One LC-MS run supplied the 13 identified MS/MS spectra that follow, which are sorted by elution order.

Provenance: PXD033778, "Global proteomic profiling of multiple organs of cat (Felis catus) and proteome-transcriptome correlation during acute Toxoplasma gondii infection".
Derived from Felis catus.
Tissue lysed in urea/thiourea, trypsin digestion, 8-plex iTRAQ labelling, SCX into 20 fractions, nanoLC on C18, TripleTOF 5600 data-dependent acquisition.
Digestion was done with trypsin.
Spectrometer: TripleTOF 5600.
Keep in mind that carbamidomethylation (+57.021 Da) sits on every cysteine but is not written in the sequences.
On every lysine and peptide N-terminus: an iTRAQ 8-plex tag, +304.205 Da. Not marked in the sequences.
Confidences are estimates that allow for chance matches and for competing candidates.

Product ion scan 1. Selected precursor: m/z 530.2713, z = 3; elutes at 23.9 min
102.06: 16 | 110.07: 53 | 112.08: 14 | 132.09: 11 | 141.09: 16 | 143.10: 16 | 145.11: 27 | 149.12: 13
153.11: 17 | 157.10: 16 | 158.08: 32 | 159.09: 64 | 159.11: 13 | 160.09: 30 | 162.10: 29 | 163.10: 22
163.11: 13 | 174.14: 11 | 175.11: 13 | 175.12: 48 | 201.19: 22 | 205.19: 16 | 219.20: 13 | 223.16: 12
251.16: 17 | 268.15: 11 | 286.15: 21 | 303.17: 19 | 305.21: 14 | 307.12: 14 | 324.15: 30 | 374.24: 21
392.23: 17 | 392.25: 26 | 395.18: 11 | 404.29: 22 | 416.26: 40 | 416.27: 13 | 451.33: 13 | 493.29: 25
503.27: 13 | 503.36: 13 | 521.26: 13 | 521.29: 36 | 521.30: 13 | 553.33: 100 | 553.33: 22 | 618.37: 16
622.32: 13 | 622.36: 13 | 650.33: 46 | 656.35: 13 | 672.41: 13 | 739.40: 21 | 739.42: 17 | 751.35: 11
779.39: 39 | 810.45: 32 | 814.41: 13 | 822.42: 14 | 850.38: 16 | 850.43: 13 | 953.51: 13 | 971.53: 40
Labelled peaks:
y(1) +R: 175.12
y(2) +Q: 303.17
y(3) +I: 416.26
y(4) +H: 553.33
y(5) +W: 739.40
y(6) +A: 810.45
b(2) +SE: 521.29
b(3) +E: 650.33
b(4) +E: 779.39
y(2)-NH3: 286.15
b(2)-H2O: 503.27
a(2): 493.29
AWH internal: 395.18
immonium H: 110.07
immonium W: 159.09
Candidates, best first:
* SEEEAWHIQR (prob. 0.99)
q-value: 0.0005

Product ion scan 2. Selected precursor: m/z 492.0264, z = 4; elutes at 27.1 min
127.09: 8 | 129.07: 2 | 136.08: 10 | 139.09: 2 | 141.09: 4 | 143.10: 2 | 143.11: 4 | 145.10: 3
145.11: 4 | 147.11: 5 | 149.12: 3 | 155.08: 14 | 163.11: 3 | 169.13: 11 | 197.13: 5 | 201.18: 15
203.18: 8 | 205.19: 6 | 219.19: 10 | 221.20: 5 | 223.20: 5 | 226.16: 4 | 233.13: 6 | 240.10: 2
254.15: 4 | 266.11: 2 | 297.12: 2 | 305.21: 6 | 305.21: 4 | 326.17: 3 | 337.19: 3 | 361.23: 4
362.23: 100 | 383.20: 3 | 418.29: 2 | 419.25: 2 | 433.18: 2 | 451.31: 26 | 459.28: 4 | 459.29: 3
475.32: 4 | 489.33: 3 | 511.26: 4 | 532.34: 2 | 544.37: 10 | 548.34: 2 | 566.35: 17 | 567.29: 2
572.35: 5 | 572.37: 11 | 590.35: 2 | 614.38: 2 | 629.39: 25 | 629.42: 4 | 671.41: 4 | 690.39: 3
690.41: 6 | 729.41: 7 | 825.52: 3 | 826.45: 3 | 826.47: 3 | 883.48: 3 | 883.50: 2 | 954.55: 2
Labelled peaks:
y(1) +K: 451.31
y(1) 2+: 226.16
y(2) +D: 566.35
y(3) +Y: 729.41
y(4) +P: 826.45
y(5) +G: 883.48
b(1) +G: 362.23
b(2) +P: 459.29
b(3) +I: 572.37
b(4) +G: 629.39
b(6) +PV: 825.52
b(7) +E: 954.55
y(2)-H2O: 548.34
a(3): 544.37
GP-CO internal: 127.09
GP internal: 155.08
GPV internal: 254.15
immonium Y: 136.08
whole tag: 305.21
Candidates, best first:
* GPIGPVEQGPYDK (prob. 0.99)
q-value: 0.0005

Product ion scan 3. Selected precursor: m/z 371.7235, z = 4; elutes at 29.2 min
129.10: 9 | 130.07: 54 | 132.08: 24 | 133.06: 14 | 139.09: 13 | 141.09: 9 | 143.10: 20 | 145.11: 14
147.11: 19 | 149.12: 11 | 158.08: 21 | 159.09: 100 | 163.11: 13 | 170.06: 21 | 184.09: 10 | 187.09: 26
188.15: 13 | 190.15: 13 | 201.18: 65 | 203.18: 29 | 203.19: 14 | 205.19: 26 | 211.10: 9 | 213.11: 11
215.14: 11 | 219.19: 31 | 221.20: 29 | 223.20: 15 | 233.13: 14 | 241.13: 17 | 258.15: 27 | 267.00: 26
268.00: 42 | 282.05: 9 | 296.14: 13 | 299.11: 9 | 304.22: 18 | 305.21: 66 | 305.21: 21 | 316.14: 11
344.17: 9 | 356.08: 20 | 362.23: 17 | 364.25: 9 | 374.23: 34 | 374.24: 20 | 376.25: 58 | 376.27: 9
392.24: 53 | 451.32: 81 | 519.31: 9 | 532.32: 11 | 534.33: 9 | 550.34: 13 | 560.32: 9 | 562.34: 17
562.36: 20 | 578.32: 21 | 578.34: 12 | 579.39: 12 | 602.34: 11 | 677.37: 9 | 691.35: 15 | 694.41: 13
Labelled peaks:
y(1) +K: 451.32
y(2) +Q: 579.39
y(3) +D: 694.41
b(1) +S: 392.24
b(2) +W: 578.32
y(3)-NH3: 677.37
b(2)-H2O: 560.32
a(1): 364.25
immonium W: 159.09
whole tag: 305.21
Candidates, best first:
* SWVIDQK (prob. 0.98)
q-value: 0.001

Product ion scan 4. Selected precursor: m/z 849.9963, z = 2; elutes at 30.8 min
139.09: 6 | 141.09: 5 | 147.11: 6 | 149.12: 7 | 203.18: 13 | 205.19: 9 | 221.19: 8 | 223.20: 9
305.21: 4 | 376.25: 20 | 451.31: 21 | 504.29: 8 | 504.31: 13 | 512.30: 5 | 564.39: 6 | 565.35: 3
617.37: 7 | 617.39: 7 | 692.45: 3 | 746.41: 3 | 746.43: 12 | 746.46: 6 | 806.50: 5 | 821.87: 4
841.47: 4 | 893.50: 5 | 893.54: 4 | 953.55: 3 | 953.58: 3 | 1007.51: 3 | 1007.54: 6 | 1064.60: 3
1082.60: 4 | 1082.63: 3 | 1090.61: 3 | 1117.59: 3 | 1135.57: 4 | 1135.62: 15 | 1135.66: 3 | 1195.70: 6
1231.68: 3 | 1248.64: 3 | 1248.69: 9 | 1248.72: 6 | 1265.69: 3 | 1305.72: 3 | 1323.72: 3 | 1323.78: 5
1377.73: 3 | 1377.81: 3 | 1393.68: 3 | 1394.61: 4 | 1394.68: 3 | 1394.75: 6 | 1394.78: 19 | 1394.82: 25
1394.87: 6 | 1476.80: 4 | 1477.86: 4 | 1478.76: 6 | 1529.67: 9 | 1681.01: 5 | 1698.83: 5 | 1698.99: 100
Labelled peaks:
y(1) +K: 451.31
y(2) +I: 564.39
y(3) +Q: 692.45
y(4) +N: 806.50
y(5) +F: 953.58
y(6) +E: 1082.60
y(7) +L: 1195.70
y(8) +Q: 1323.78
b(1) +A: 376.25
b(2) +Q: 504.31
b(3) +L: 617.39
b(4) +E: 746.43
b(5) +F: 893.50
b(6) +N: 1007.54
b(7) +Q: 1135.62
b(8) +I: 1248.69
y(6)-H2O: 1064.60
y(8)-H2O: 1305.72
b(7)-H2O: 1117.59
b(8)-NH3: 1231.68
parent: 1698.99
Candidates, best first:
* AQLEFNQIK (prob. 0.99)
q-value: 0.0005

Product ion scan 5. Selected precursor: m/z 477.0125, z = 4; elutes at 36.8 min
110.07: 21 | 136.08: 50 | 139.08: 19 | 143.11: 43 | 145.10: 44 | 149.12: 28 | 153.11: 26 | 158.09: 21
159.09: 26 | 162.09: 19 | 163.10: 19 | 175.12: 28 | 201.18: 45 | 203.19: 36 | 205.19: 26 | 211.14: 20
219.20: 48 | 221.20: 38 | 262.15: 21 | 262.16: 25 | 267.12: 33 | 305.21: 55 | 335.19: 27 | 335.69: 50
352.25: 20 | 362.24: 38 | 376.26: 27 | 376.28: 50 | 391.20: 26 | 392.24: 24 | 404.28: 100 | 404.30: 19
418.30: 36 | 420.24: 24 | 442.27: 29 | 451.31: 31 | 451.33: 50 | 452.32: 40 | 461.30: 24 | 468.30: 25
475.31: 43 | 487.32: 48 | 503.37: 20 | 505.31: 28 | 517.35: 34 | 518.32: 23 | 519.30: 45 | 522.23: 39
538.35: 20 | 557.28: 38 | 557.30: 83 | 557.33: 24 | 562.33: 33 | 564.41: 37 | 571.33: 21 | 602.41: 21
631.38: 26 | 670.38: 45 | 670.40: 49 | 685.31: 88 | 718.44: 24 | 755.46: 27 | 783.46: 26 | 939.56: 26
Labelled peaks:
y(1) +R: 175.12
y(2) +S: 262.15
y(3) +E: 391.20
y(4) +M: 522.23
b(1) +H: 442.27
b(2) +D: 557.30
b(3) +L: 670.38
b(3) 2+: 335.69
b(4) +L: 783.46
b(4) 2+: 392.24
b(6) +VG: 939.56
y(1)-NH3: 158.09
a(4): 755.46
immonium H: 110.07
immonium Y: 136.08
Candidates, best first:
* HDLLVGAPLYMESR (prob. 0.99)
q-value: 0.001

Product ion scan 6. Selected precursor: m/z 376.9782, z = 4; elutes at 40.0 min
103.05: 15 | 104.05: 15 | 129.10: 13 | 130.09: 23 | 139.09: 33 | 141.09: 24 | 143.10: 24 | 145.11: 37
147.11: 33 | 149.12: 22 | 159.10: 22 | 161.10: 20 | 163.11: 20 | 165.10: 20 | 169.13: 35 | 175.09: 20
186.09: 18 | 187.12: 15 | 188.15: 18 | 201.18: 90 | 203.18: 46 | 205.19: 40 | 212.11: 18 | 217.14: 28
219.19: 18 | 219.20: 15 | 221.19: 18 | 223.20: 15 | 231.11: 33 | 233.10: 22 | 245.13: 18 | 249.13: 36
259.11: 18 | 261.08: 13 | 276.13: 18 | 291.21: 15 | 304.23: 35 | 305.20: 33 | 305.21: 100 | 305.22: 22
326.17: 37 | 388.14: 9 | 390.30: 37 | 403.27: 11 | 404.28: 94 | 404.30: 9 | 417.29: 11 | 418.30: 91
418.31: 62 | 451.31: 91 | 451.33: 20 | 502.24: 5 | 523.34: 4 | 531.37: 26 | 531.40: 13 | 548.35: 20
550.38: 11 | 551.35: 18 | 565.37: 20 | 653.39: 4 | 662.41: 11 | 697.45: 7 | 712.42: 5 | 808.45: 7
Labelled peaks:
y(1) +K: 451.31
y(2) +V: 550.38
y(3) +F: 697.45
b(1) +V: 404.28
b(2) +F: 551.35
b(4) +QE: 808.45
whole tag: 305.21
Candidates, best first:
* VFQEFVK (prob. 0.90)
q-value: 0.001

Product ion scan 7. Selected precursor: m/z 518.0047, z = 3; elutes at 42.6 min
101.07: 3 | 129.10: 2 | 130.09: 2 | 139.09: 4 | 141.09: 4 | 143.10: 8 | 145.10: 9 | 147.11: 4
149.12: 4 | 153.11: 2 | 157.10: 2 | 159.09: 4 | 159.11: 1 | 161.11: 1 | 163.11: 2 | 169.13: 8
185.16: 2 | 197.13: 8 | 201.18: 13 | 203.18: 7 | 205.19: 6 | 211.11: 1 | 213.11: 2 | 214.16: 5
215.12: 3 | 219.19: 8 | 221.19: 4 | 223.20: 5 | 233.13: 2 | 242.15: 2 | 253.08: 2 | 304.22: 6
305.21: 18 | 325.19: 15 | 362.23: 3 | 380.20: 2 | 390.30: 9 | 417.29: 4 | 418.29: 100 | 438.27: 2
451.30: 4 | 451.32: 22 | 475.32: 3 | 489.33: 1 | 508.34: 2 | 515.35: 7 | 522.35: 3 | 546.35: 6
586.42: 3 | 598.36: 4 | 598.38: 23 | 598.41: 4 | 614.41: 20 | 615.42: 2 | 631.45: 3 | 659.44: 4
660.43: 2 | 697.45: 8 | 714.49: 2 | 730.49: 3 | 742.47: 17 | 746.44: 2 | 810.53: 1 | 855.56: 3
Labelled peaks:
y(1) +K: 451.32
y(2) +F: 598.38
y(3) +V: 697.45
y(4) +L: 810.53
b(1) +I: 418.29
b(2) +P: 515.35
b(3) +V: 614.41
b(4) +Q: 742.47
b(5) +L: 855.56
a(1): 390.30
a(3): 586.42
PV-CO internal: 169.13
PV internal: 197.13
QL-CO internal: 214.16
QL internal: 242.15
PVQ internal: 325.19
PVQL internal: 438.27
immonium Q: 101.07
whole tag: 305.21
Candidates, best first:
* IPVQLVFK (prob. 0.99)
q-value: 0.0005

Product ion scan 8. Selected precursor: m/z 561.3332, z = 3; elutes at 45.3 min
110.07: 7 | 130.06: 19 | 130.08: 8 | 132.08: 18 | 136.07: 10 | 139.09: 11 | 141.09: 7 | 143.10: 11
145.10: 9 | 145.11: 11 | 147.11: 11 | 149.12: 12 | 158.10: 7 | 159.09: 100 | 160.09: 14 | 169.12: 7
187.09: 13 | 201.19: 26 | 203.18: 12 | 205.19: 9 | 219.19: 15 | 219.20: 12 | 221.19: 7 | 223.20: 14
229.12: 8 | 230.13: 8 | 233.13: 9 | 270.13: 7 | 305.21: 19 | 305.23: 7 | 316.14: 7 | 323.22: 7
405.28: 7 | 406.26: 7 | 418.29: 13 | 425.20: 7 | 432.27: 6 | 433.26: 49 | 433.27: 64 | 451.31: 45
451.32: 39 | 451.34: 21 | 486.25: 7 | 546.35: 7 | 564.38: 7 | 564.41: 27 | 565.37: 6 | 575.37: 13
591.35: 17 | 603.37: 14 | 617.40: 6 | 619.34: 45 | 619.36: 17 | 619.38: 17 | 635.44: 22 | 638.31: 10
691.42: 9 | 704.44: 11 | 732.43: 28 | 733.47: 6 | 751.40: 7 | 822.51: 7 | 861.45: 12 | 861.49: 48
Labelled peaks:
y(1) +K: 451.32
y(2) +I: 564.41
y(3) +A: 635.44
b(1) +Q: 433.27
b(2) +W: 619.36
b(3) +L: 732.43
b(4) +E: 861.49
a(1): 405.28
a(2): 591.35
a(3): 704.44
immonium W: 159.09
Candidates, best first:
* QWLEWAIK (prob. 0.99)
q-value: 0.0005

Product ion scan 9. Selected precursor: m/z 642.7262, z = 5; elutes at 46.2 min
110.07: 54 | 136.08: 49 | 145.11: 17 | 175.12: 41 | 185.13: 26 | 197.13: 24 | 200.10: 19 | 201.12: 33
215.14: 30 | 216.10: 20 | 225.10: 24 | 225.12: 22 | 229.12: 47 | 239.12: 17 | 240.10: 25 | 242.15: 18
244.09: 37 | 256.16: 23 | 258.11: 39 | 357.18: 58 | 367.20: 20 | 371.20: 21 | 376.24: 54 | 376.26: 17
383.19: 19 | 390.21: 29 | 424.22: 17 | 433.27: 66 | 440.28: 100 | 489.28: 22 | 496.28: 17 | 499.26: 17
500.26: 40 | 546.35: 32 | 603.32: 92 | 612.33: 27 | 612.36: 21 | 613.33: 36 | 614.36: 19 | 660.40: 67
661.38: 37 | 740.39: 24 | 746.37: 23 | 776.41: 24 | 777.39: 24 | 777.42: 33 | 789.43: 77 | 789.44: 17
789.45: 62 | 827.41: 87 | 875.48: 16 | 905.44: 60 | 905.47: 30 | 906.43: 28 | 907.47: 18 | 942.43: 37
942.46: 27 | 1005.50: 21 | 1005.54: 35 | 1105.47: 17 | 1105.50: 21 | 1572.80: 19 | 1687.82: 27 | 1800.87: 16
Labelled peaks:
y(1) +R: 175.12
y(3) +NT: 390.21
y(4) +V: 489.28
y(5) +N: 603.32
y(6) +H: 740.39
y(7) +S: 827.41
y(8) +D: 942.43
y(9) +Y: 1105.50
b(3) +VEQ: 661.38
IAA internal: 256.16
ELN internal: 357.18
immonium H: 110.07
immonium Y: 136.08
Candidates, best first:
* VEQIAAIAQELNELDYYDSHNVNTR (prob. 0.90)
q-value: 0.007

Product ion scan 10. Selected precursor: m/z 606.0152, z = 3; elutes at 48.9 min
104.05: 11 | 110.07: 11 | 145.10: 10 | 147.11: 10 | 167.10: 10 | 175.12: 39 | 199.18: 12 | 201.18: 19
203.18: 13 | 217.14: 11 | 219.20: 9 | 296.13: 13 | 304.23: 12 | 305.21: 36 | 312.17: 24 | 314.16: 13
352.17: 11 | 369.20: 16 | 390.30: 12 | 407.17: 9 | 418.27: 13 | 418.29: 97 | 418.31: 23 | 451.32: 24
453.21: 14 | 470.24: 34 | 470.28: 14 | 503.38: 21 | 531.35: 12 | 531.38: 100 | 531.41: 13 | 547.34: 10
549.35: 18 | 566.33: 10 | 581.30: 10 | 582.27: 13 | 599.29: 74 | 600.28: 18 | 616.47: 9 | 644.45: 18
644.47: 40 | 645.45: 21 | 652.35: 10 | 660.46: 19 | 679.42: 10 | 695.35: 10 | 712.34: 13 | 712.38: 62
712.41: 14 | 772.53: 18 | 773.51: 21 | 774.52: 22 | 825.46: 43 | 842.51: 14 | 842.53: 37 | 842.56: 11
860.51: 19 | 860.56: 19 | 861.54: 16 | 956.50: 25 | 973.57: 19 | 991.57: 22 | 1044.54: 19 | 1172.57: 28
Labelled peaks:
y(1) +R: 175.12
y(3) +GH: 369.20
y(4) +T: 470.24
y(5) +E: 599.29
y(6) +L: 712.38
y(7) +L: 825.46
y(8) +M: 956.50
y(10) +ES: 1172.57
b(1) +L: 418.29
b(2) +L: 531.38
b(3) +L: 644.47
b(4) +E: 773.51
b(6) +SM: 991.57
y(3)-NH3: 352.17
y(4)-NH3: 453.21
y(5)-NH3: 582.27
y(6)-NH3: 695.35
b(5)-H2O: 842.53
b(6)-H2O: 973.57
a(1): 390.30
a(2): 503.38
a(3): 616.47
TGH internal: 296.13
immonium M: 104.05
immonium H: 110.07
Candidates, best first:
* LLLESMLLETGHR (prob. 0.99)
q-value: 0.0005

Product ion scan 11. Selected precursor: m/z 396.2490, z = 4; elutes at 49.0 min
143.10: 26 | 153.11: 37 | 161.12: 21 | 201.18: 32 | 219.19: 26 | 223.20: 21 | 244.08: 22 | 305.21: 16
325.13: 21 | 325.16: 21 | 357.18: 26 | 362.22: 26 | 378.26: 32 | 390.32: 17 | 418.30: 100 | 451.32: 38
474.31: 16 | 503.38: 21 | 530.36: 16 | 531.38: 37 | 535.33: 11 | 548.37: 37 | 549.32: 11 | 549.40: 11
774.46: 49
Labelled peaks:
y(1) +K: 451.32
y(2) +P: 548.37
b(1) +L: 418.30
b(2) +L: 531.38
b(4) +QD: 774.46
a(2): 503.38
LQD internal: 357.18
Candidates, best first:
* LLQDLFPK (prob. 0.99)
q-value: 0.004

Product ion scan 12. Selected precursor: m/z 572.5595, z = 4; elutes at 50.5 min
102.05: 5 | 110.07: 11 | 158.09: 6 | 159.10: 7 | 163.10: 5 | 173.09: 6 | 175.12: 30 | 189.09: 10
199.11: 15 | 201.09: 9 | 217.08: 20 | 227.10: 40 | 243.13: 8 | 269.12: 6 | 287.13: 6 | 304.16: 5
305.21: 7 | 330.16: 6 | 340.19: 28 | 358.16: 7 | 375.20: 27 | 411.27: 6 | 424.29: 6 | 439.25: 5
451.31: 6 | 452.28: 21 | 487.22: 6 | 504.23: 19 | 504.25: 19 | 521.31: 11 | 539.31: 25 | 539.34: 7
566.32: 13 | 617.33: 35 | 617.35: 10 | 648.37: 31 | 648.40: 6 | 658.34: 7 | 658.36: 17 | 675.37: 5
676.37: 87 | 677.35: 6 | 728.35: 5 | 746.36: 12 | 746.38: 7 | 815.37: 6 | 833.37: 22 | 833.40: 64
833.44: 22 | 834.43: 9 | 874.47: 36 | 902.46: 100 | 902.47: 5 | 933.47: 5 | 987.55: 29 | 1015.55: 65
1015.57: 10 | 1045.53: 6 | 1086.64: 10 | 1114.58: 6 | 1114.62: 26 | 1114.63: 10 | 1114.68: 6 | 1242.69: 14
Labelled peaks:
y(1) +R: 175.12
y(2) +E: 304.16
y(3) +A: 375.20
y(4) +E: 504.25
y(5) +L: 617.33
y(6) +E: 746.36
y(7) +S: 833.40
b(1) +F: 452.28
b(2) +S: 539.31
b(3) +H: 676.37
b(5) +PE: 902.46
b(6) +I: 1015.55
b(7) +V: 1114.62
b(8) +Q: 1242.69
y(1)-NH3: 158.09
y(2)-NH3: 287.13
y(4)-NH3: 487.22
y(6)-H2O: 728.35
b(2)-H2O: 521.31
b(3)-H2O: 658.36
a(1): 424.29
a(3): 648.37
a(5): 874.47
a(6): 987.55
EA-CO internal: 173.09
SE-CO internal: 189.09
PE-CO internal: 199.11
EA internal: 201.09
SE internal: 217.08
PE internal: 227.10
EI internal: 243.13
SEL internal: 330.16
PEI internal: 340.19
immonium E: 102.05
immonium H: 110.07
Candidates, best first:
* FSHPEIVQLVSELEAER (prob. 0.99)
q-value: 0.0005

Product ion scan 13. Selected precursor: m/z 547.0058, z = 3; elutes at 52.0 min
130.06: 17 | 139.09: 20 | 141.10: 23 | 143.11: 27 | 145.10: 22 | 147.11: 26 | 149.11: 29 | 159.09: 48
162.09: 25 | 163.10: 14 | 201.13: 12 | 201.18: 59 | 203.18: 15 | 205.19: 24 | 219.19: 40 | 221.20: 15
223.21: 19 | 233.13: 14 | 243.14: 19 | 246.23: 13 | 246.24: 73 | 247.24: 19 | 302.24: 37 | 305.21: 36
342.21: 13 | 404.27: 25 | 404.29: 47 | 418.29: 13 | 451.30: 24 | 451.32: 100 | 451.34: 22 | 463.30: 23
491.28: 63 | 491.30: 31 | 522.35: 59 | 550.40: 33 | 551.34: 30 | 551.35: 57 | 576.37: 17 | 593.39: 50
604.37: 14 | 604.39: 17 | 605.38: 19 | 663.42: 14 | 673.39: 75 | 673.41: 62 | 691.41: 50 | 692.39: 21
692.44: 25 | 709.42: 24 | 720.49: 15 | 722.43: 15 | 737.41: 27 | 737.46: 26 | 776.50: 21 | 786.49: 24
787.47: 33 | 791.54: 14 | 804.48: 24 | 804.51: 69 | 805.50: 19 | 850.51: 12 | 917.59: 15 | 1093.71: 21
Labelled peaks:
y(1) +K: 451.32
y(2) +A: 522.35
y(3) +A: 593.39
y(4) +E: 722.43
b(1) +W: 491.30
b(2) +L: 604.37
b(3) +S: 691.41
b(4) +L: 804.48
b(5) +L: 917.59
b(3)-H2O: 673.39
b(4)-H2O: 786.49
a(1): 463.30
a(2): 576.37
a(3): 663.42
a(4): 776.50
immonium W: 159.09
whole tag: 305.21
Candidates, best first:
* WLSLLEAAK (prob. 0.99)
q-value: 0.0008